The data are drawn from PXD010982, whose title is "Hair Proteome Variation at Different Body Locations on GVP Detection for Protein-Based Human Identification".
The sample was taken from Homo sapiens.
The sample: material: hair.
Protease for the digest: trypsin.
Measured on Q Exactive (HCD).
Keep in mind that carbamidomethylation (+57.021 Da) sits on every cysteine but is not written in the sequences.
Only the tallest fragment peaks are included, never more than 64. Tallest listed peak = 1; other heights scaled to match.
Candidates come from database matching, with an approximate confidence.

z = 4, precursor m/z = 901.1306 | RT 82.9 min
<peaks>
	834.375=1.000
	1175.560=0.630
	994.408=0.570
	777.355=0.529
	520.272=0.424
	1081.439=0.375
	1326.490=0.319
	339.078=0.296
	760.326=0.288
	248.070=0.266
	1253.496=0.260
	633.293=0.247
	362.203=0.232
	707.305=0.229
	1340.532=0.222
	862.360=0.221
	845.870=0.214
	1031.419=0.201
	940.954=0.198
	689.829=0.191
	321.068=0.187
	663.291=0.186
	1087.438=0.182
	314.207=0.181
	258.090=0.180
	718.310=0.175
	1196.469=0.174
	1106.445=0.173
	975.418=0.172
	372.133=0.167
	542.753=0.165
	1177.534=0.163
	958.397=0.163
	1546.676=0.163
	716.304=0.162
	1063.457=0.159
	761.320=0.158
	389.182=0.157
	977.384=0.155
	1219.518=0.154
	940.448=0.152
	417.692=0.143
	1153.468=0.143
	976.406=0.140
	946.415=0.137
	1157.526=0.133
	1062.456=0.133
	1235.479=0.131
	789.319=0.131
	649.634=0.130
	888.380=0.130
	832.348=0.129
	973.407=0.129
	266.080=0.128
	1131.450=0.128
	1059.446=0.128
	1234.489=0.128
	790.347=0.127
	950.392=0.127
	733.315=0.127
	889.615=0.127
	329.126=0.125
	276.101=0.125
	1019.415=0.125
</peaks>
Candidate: SLLESEDCKLPCNPCATTNASGN[Deamidated]SCGPCGTSQK (very likely)
Modified residues: deamidation on N23
Molecular formula: C140H229N43O58S5
Theoretical neutral mass: 3600.4895 Da
Mass error: +1.0 ppm
Bond coverage: 12 of 32
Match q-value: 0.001
Measured neutral mass: 3600.493 Da
Peak labels: 248.070 internal SC, 258.090 internal PC, 314.207 b3, 329.126 internal PCA, 362.203 y3, 372.133 internal PCN, 389.182 y7^2, 417.692 y8^2, 520.272 y5, 760.326 y7-17, 777.355 y7, 834.375 y8, 977.384 y9-17, 994.408 y9, 1019.415 y20-18^2, 1081.439 y10, 1175.560 b10, 1196.469 y11, 1235.479 y12-18, 1253.496 y12, 1340.532 y13, 1546.676 b13